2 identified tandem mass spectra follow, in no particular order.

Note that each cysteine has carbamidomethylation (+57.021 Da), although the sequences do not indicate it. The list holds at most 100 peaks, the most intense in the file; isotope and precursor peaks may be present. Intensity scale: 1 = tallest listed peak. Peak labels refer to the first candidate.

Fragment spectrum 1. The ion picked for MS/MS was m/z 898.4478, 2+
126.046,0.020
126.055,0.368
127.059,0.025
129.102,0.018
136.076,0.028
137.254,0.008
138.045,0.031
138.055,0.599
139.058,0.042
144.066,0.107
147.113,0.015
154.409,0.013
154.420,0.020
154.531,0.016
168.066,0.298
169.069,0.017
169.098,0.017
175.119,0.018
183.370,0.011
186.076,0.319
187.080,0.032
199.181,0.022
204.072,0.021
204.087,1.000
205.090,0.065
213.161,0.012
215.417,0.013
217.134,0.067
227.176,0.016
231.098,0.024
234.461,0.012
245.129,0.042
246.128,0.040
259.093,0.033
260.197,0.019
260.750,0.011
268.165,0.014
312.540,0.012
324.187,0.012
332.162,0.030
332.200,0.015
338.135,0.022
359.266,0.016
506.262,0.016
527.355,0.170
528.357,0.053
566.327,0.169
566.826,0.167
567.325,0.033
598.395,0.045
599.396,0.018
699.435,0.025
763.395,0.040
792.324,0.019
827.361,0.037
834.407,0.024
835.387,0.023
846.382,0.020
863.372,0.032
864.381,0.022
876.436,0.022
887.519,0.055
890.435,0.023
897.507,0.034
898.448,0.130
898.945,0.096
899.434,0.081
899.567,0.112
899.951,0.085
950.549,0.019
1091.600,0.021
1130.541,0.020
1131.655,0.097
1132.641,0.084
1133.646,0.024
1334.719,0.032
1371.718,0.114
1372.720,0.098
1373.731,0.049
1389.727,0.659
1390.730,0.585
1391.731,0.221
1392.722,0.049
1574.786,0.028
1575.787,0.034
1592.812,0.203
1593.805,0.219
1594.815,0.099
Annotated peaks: y1-H2O+ at 129.102, oxonium HexNAc fragment at 138.055, oxonium HexNAc fragment M+1 at 139.058, oxonium HexNAc fragment at 144.066, y1+ at 147.113, oxonium HexNAc-2H2O at 168.066, oxonium HexNAc-2H2O M+1 at 169.069, internal-AP at 169.098, oxonium HexNAc-H2O at 186.076, oxonium HexNAc-H2O M+1 at 187.080, oxonium HexNAc at 204.087, oxonium HexNAc M+1 at 205.090, internal-VI at 213.161, internal-PF-CO at 217.134, a2+ at 231.098, internal-PF at 245.129, b2+ at 259.093, y2+ at 260.197, internal-PAV at 268.165, internal-PFS at 332.162, b3-H2O+ at 338.135, y3+ at 359.266, y5+ at 527.355, y5+ M+1 at 528.357, y11++ at 566.327, y11++ M+1 at 566.826, y11++ M+2 at 567.325, y6+ at 598.395, y6+ M+1 at 599.396, y7+ at 699.435, a8+ at 835.387, b8+ at 863.372, b8+ M+1 at 864.381, y9+ at 887.519, precursor++ at 898.448, precursor++ M+1 at 898.945, b11+ at 1130.541, y11+ at 1131.655, Y0+ at 1389.727, Y0+ M+1 at 1390.730, Y0+ M+2 at 1391.731, Y1+ at 1592.812, Y1+ M+1 at 1593.805, Y1+ M+2 at 1594.815
First choice: EEPFSTTAPAVIK, carrying O-linked sugar of composition HexNAc2 (+406.159 Da) at an undetermined site
P(correct): 90%
Alternative assignments: nothing close

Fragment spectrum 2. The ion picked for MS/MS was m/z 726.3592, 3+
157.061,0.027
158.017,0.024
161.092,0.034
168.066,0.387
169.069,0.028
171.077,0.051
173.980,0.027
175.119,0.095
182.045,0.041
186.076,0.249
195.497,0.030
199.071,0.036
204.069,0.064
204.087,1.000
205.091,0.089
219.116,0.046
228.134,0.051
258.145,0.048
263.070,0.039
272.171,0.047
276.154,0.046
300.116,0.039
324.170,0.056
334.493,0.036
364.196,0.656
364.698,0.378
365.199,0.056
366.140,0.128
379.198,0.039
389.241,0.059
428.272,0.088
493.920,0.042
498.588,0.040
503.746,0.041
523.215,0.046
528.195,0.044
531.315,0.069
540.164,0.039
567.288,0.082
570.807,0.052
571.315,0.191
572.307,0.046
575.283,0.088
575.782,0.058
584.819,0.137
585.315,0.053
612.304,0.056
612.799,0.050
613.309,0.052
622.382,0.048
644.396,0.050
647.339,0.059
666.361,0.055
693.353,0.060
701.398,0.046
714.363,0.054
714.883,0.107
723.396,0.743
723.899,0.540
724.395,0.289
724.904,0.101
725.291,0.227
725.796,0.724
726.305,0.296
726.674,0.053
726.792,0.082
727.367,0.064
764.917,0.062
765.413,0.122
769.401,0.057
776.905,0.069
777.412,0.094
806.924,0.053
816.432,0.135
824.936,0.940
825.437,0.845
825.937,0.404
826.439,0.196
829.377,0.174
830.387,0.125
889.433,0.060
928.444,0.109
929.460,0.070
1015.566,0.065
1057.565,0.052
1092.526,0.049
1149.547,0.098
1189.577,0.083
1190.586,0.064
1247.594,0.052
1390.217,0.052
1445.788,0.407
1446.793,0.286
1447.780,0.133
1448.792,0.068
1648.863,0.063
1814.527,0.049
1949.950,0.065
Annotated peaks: oxonium HexNAc-2H2O at 168.066, oxonium HexNAc-2H2O M+1 at 169.069, oxonium HexNAc-H2O at 186.076, oxonium HexNAc at 204.087, oxonium HexNAc M+1 at 205.091, y2-H2O+ at 258.145, y2+ at 276.154, oxonium HexHexNAc at 366.140, y3+ at 389.241, oxonium Hex2HexNAc at 528.195, y5+ at 531.315, y6+ at 644.396, y12++ at 666.361, Y0++ at 723.396, Y0++ M+1 at 723.899, Y0++ M+2 at 724.395, Y1++ at 824.936, Y1++ M+1 at 825.437, Y1++ M+2 at 825.937, Y1++ M+3 at 826.439, y9+ at 1015.566, b10+ at 1057.565, Y0+ at 1445.788, Y0+ M+1 at 1446.793, Y1+ at 1648.863
First choice: N[Glycan:HexNAc2Hex2]STKEEILAALEK isolated at M+1
P(correct): 90%
Alternative assignments: nothing close
Calculated mass: 2175.0417 Da; Matched intensity: 51%

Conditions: Taxonomy: Mus musculus. Recorded for this sample: material: brain tryptic digest; dose: 100 ng peptide injected. Proteolysis: trypsin. Mass spectrometer: Q Exactive. Fragmentation method: HCD.